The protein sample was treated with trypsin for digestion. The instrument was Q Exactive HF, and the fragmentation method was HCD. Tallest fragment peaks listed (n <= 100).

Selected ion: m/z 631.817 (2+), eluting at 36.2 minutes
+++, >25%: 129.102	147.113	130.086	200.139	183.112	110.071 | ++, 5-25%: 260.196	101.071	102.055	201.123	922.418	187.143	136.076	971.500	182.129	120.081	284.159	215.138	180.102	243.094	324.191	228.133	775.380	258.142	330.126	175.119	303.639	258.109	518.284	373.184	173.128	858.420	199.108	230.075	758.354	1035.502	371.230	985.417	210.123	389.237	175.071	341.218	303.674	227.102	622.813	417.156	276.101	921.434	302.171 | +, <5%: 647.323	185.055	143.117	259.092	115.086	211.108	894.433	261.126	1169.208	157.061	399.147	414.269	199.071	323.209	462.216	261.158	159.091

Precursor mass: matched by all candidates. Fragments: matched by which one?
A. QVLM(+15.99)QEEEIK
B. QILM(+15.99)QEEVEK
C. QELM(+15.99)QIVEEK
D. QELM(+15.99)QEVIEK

Chosen: A (QVLM(+15.99)QEEEIK).

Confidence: 99%
Peak identities:
| m/z | ion |
|---|---|
| 101.071 | a1 |
| 102.055 | E immonium |
| 129.102 | y1-18 |
| 130.086 | y1-17 |
| 147.113 | y1 |
| 200.139 | a2 |
| 210.123 | b2-18 |
| 211.108 | b2-17 |
| 228.133 | b2 |
| 260.196 | y2 |
| 323.209 | b3-18 |
| 324.191 | b3-17 |
| 341.218 | b3 |
| 371.230 | y3-18 |
| 389.237 | y3 |
| 518.284 | y4 |
| 622.813 | precursor-18^2 |
| 647.323 | y5 |
| 758.354 | y6-17 |
| 775.380 | y6 |
| 858.420 | y7-64 |
| 922.418 | y7 |
| 971.500 | y8-64 |
| 1035.502 | y8 |